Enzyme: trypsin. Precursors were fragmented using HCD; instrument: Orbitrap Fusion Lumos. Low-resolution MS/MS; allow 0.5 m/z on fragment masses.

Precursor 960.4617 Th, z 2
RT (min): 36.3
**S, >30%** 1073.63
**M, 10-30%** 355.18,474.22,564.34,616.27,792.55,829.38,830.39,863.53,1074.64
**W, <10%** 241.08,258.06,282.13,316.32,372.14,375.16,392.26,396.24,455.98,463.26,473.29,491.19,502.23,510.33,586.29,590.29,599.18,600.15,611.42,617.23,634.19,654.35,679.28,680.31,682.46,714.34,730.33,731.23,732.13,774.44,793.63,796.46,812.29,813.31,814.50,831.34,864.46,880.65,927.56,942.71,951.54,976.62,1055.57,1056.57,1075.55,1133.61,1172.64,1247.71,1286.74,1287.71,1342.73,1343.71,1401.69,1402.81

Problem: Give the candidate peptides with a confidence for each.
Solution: QENFDNVPIALDTANMK, probability 99%

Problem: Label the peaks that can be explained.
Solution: 241.08 is b2-NH3, 258.06 is b2, 355.18 is b3-NH3, 372.14 is b3, 375.16 is y3-NH3, 392.26 is y3, 463.26 is y4, 491.19 is a4, 502.23 is b4-NH3, 564.34 is y5, 616.27 is b5-H2O, 634.19 is b5, 679.28 is y6, 680.31 is y6 iso1, 730.33 is b6-H2O, 731.23 is b6-NH3, 732.13 is b6-NH3 iso1, 774.44 is y7-H2O, 792.55 is y7, 793.63 is y7 iso1, 829.38 is b7-H2O, 830.39 is b7-NH3, 831.34 is b7-NH3 iso1, 863.53 is y8, 864.46 is y8 iso1, 951.54 is precursor-H2O(2+), 976.62 is y9, 1055.57 is y10-H2O, 1056.57 is y10-NH3, 1073.63 is y10, 1074.64 is y10 iso1, 1172.64 is y11, 1286.74 is y12, 1287.71 is y12 iso1, 1401.69 is y13, 1402.81 is y13 iso1

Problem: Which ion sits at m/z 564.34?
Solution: At m/z 564.34: y5, corresponding to the last 5 residues (TANMK), charge 1+.

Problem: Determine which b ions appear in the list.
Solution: b2, b3 and b5.

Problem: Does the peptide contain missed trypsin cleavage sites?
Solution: None.

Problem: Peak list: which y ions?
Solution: y3, y4, y5, y6, y7, y8, y9, y10, y11, y12 and y13.